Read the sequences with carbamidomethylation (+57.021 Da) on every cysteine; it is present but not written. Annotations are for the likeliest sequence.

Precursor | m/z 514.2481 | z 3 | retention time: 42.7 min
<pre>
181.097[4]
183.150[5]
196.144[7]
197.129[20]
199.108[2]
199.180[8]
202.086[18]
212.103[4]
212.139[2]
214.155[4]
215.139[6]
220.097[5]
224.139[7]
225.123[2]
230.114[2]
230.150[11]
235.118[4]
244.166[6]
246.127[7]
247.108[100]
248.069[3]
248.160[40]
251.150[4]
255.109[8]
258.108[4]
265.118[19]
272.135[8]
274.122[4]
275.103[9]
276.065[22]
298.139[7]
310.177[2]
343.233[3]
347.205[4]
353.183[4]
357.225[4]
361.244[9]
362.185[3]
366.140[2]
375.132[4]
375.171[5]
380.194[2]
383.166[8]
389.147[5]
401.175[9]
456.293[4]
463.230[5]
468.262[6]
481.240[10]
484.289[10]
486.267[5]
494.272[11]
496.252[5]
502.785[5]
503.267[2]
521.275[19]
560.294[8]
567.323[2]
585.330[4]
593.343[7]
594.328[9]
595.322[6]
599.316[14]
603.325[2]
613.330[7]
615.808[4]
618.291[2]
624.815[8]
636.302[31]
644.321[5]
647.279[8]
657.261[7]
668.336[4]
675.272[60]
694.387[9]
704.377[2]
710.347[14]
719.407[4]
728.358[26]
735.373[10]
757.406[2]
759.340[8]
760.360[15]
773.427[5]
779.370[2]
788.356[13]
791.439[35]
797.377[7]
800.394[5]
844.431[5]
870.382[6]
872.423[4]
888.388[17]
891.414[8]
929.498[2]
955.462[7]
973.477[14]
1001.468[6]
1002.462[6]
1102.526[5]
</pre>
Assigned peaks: 248.160 y(2); 361.244 y(3); 521.275 y(4); 636.302 y(5); 735.373 y(6); 502.785 y(8)^2; 560.294 y(9)^2; 624.815 y(10)^2; 230.150 y(2)-H2O; 343.233 y(3)-H2O; 503.267 y(4)-H2O; 618.291 y(5)-H2O; 494.272 y(8)-NH3^2; 615.808 y(10)-H2O^2; 275.103 b(2)-H2O; 675.272 b(5)-H2O; 788.356 b(6)-H2O; 265.118 a(2); 375.132 int VDC; 375.171 int CLT; 383.166 int EDR-H2O; 389.147 int DCL; 401.175 int EDR; 484.289 int DRLV
Matches: {"EYEDRLVDCLTK": "99%"}
PTMs: only the fixed ones
Share of listed intensity explained: 33%
Backbone bonds with an ion: 8 of 11
Taxon: Leishmania mexicana

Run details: Species sampled: Leishmania mexicana MHOM/GT/2001/U1103. Recorded for this sample: strain: MHOM/GT/2001/U1103 Cas9 T7; material: flagellar skeletons (axonemes) of promastigotes; genotype: parental (Cas9 T7); extract: detergent- and salt-insoluble flagellar skeleton fraction. Proteolytic enzyme: trypsin. The peptide ions were fragmented by HCD; the mass spectrometer was Q Exactive.